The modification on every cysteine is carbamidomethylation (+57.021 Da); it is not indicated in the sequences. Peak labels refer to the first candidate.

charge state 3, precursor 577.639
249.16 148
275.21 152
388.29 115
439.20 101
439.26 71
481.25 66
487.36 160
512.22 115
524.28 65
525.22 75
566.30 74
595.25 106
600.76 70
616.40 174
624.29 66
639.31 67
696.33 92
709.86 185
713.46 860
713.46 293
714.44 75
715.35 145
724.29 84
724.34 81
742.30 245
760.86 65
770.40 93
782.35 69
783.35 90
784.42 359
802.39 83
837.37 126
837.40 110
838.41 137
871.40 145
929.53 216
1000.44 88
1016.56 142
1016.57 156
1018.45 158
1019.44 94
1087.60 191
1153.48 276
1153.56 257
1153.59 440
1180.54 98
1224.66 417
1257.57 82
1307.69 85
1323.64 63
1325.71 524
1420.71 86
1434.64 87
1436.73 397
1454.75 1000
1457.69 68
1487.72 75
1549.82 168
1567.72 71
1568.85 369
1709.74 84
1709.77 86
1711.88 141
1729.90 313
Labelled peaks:
m/z 249.16: a2
m/z 275.21: y2
m/z 388.29: y3
m/z 487.36: y4
m/z 616.40: y5
m/z 713.46: y6
m/z 715.35: b6
m/z 784.42: y14²⁺
m/z 871.40: b8-H2O
m/z 929.53: y8
m/z 1000.44: b9-H2O
m/z 1016.56: y9
m/z 1018.45: b9
m/z 1087.60: y10
m/z 1224.66: y11
m/z 1307.69: y12-H2O
m/z 1325.71: y12
m/z 1436.73: y13-H2O
m/z 1454.75: y13
m/z 1549.82: y14-H2O
Proposed sequence: YLETHASSEPEVLKK - 99%
PTMs: none | Elemental formula: C77H123N19O26 | Calculated monoisotopic mass: 1729.8887 Da | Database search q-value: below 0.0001 | Measured neutral mass: 1729.895 Da | Order not fixed by the main ion series: S8-E9

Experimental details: The sample analysed here came from Chryseobacterium nematophagum. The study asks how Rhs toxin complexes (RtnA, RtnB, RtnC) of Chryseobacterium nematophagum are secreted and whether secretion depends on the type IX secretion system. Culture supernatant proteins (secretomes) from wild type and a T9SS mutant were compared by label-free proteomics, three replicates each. Conditions of this sample: material: culture supernatant (secreted proteins); time: overnight culture; extract: TCA precipitation. Proteins were proteolysed with trypsin. The experiment used timsTOF HT as its mass spectrometer.